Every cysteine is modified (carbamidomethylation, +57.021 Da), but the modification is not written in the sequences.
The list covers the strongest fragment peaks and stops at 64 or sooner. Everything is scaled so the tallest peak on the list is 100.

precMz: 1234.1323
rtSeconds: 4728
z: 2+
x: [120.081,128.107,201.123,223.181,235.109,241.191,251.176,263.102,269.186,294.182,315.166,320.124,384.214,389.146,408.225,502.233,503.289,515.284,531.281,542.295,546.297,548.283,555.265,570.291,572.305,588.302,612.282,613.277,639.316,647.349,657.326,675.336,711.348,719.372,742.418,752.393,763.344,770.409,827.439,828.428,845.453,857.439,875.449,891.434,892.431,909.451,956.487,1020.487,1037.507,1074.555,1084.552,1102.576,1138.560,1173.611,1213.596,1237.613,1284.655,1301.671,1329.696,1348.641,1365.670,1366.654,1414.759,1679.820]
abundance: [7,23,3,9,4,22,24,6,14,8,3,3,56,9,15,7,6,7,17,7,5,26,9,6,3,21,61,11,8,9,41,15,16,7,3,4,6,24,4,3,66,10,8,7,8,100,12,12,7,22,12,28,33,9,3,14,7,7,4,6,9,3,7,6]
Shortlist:
* [+42.0106]-LLDFGSLSNLQVTQPTVGM[+15.9949]NFK, 0.90
PTMs: acetylation on the N-terminus and oxidation on M19
Formula: C110H175N27O35S
Monoisotopic mass: 2466.2465 Da
Precursor error: +1.5 ppm
Share of listed intensity explained: 87%
Bond coverage: 17 of 21
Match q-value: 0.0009
Protein match: Small ribosomal subunit protein eS17 (RPS17, P08708)
Protein positions: 108-129
Organism: Homo sapiens
Peak assignments: y2 294.182, y3 408.225, y4 555.265, y5 612.282, y6 711.348, y8 909.451, y9 1037.507, y10 1138.560, y11 1237.613, y12 1365.670, y15 1679.820, b2 269.186, b3 384.214, b4 531.281, b5 588.302, b6 675.336, b8 875.449, b10 1102.576, b12 1329.696, y5-CH4SO 548.283, y6-CH4SO 647.349, y8-CH4SO 845.453, y8-H2O 891.434, y8-NH3 892.431, y9-NH3 1020.487, y10-CH4SO 1074.555, y12-NH3 1348.641, y13-CH4SO 1414.759, b2-H2O 251.176, b5-H2O 570.291, b6-H2O 657.326, b7-H2O 770.409, b8-H2O 857.439, b10-H2O 1084.552, b11-NH3 1213.596, a1 128.107, a2 241.191, a4 503.289, SL internal 201.123, DF-CO internal 235.109, DF internal 263.102, LSN internal 315.166, DFG internal 320.124, PTVGM[+15.9949] internal 502.233, imm. F 120.081

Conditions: Biological source: Homo sapiens. The sample: run type: fraction series; material: kidney cortex biopsy, pooled; fraction: gel slice 21. Peptides were produced with trypsin as the protease. What were the spectra measured on? Q Exactive HF.